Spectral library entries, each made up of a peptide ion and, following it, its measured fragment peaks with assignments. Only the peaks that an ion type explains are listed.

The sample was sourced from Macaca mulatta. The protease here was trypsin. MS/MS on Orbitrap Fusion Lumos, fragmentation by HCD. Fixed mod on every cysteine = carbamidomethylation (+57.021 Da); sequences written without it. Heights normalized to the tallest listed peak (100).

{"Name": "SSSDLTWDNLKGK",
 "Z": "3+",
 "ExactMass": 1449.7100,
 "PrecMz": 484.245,
 "Mz": [129.102, 147.076, 147.113, 157.061, 159.092, 175.071, 187.144, 201.123, 203.067, 204.135, 215.139, 229.119, 230.078, 244.094, 260.140, 272.089, 288.136, 290.099, 298.143, 316.151, 330.167, 332.230, 343.164, 403.165, 416.158, 417.201, 422.223, 430.737, 445.314, 481.261, 537.804, 559.359, 595.311, 638.831, 639.334, 657.356, 674.385, 682.352, 860.465, 944.494, 961.513],
 "I": [58, 98, 12, 31, 36, 76, 10, 35, 18, 47, 14, 16, 8, 9, 21, 8, 12, 17, 9, 16, 8, 28, 8, 7, 9, 17, 13, 19, 11, 43, 21, 35, 7, 19, 22, 8, 76, 8, 100, 12, 79],
 "assignment": ["y1-H2O+", "a2+", "y1+", "b2-H2O+", "imm(W)", "b2+", "int. LT-CO", "int. DL-CO", "int. SD", "y2+", "int. LT", "int. DL", "int. DN", "b3-H2O+", "int. TW-CO", "int. SSD-H2O", "int. TW", "int. SSD", "int. SDL-H2O", "int. SDL", "int. DLT", "y3+", "int. DNL", "int. TWD", "int. WDN", "int. SDLT", "y7-NH3++", "y7++", "y4+", "y8++", "y9++", "y5+", "y10++", "y11++", "y11++ M+1", "y6-NH3+", "y6+", "y12++", "y7+", "y8-NH3+", "y8+"]}
Certainty: 99%